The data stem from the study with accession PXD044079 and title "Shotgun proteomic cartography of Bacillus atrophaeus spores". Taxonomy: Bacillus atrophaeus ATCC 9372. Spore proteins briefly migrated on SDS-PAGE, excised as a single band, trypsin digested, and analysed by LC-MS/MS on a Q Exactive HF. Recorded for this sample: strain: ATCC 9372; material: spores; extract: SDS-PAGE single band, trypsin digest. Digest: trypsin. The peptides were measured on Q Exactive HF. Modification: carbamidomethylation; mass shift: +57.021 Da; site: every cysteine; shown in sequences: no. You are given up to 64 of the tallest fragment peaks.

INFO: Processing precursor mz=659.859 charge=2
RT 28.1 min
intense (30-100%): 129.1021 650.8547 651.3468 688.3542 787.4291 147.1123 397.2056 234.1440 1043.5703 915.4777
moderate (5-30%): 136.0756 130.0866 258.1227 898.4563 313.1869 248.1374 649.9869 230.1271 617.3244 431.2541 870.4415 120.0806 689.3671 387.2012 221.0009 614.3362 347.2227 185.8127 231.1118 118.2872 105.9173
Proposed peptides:
1. QFKQVAADQGVK	0.99
Molecular formula: C58H95N17O18 | Explained intensity: 73% | Backbone bonds with an ion: 7 of 11 | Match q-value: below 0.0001 | From protein: Dihydrolipoamide acetyltransferase component of pyruvate dehydrogenase complex (BATR1942_05070, A0ABM5LW19) | Organism: Bacillus atrophaeus
Fragment matches:
- 120.0806: immonium F
- 129.1021: y1-18
- 130.0866: y1-17
- 147.1123: y1
- 248.1374: a2
- 258.1227: b2-18
- 387.2012: b3-17
- 431.2541: y4
- 614.3362: b5-17
- 617.3244: y6
- 650.8547: precursor-18^2
- 651.3468: precursor-17^2
- 688.3542: y7
- 787.4291: y8
- 870.4415: b8-18
- 898.4563: y9-17
- 915.4777: y9
- 1043.5703: y10